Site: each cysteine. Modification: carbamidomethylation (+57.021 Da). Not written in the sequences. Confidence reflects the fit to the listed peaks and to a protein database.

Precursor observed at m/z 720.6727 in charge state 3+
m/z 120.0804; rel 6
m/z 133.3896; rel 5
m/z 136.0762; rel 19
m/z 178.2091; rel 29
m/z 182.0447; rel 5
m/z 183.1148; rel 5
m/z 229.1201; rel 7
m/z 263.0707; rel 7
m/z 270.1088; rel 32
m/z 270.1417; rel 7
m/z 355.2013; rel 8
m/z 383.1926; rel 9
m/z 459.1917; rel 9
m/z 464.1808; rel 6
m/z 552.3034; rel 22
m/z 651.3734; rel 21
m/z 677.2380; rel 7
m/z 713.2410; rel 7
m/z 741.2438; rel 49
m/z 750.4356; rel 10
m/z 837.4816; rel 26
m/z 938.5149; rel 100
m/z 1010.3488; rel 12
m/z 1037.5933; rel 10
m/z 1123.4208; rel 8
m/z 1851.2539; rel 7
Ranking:
#1 DM(+15.99)EEGYPGDLVTSVVYELK (confident)
PTMs: oxidation on M2 | Molecular formula: C95H146N20O35S | Theoretical neutral mass: 2158.9980 Da | Error: -0.8 ppm | Source protein: Aldose 1-epimerase (LOC113500021, A0A7E5W734) | Protein positions: 135-153 | Organism: Trichoplusia ni | Precursor neutral mass: 2158.996 Da | Order not fixed by the main ion series: D1-M2, E3-Y6, P7-D9, Y16-K19
Matched peaks:
136.0762 imm Y
229.1201 DL internal
263.0707 b2
270.1088 PGD internal
383.1926 PGDL internal
552.3034 y4
651.3734 y5
741.2438 b6
750.4356 y6
837.4816 y7
938.5149 y8
1010.3488 b9
1037.5933 y9
1123.4208 b10

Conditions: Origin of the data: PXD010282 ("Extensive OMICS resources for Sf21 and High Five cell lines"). Species in the dataset: Spodoptera frugiperda and Trichoplusia ni. Experimental condition: strain: High Five; material: cells; extract: tryptic peptides, high pH reversed-phase prefractionated; method: MaxQuant Andromeda peak list, HCD FTMS. Cleavage enzyme: trypsin. Fragment peaks have been charge-reduced to 1+ wherever their charge could be determined.